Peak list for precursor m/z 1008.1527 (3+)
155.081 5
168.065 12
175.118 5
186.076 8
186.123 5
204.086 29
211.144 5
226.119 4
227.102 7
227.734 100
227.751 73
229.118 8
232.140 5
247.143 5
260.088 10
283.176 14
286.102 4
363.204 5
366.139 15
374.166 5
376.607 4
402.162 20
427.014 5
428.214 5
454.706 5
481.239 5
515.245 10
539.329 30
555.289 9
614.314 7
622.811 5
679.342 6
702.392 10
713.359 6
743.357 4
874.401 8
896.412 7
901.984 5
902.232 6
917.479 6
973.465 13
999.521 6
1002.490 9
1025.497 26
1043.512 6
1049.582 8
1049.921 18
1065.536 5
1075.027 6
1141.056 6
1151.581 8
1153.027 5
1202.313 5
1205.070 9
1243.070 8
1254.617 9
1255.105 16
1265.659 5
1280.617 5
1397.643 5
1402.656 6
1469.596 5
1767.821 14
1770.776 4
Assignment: SGDAAIVEMVPGKPMC(cam)VESFSQYPPLGR
How sure: very high
Close rivals: nothing close
Molecular formula: C132H208N34O41S3 | Precursor error: -1.2 ppm | Share of listed intensity explained: 33% | Neutral mass: 3021.436 Da
Assigned peaks:
175.118 → y(1)
232.140 → y(2)
539.329 → y(5)
702.392 → y(6)
917.479 → y(8)
1151.581 → y(10)
1280.617 → y(11)
1767.821 → y(15)
1025.497 → y(18)++
1075.027 → y(19)++
1205.070 → y(21)++
1254.617 → y(22)++
260.088 → b(3)
402.162 → b(5)
515.245 → b(6)
614.314 → b(7)
743.357 → b(8)
874.401 → b(9)
973.465 → b(10)
374.166 → a(5)
283.176 → internal PGK

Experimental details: Protein cleavage by trypsin. Precursors were fragmented using HCD.